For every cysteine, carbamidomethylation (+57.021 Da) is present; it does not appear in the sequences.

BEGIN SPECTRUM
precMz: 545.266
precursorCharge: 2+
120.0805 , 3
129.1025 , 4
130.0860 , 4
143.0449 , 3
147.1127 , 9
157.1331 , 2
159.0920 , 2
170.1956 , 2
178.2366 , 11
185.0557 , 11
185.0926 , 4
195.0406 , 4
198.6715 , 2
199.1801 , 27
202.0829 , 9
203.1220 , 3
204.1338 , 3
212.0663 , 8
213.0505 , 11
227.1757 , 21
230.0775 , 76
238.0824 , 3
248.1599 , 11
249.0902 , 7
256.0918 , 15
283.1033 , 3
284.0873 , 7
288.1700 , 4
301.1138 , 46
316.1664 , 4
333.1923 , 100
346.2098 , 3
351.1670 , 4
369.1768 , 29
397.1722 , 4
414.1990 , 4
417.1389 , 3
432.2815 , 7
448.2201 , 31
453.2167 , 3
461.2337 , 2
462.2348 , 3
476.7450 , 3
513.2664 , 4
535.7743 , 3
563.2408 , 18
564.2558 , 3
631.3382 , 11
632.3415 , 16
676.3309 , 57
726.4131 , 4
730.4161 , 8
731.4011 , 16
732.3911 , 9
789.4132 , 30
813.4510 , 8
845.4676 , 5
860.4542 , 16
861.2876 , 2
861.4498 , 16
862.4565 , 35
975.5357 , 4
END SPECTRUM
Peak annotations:
147.1127: y1 +K
333.1923: y2 +W
448.2201: y3 +N[+0.9840]
563.2408: y4 +D
676.3309: y5 +L
789.4132: y6 +L
860.4542: y7 +A
230.0775: b2 +DN
301.1138: b3 +A
414.1990: b4 +L
129.1025: y1-H2O
130.0860: y1-NH3
316.1664: y2-NH3
212.0663: b2-H2O
213.0505: b2-NH3
283.1033: b3-H2O
284.0873: b3-NH3
397.1722: b4-NH3
202.0829: a2
199.1801: internal LL-CO
227.1757: internal LL
417.1389: internal DN[+0.9840]W
159.0920: immonium W
861.4498: y7 iso1
Putative IDs:
  DNALLDN[+0.9840]WK (99%)
Monoisotopic mass: 1088.5138 Da | Bonds covered: 7 of 8 | Source protein: Fumarylacetoacetase (LOC113499314, A0A7E5W5P6) | Observed mass: 1088.517 Da

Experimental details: Species in the dataset: Spodoptera frugiperda and Trichoplusia ni. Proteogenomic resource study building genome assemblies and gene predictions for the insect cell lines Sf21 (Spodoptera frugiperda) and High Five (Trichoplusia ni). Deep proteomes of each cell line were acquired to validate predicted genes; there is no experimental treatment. Recorded for this sample: strain: High Five; material: cells; extract: tryptic peptides, high pH reversed-phase prefractionated; method: MaxQuant Andromeda peak list, HCD FTMS. The protease used was trypsin. Charge deconvolution was applied to those fragments whose charge was readable.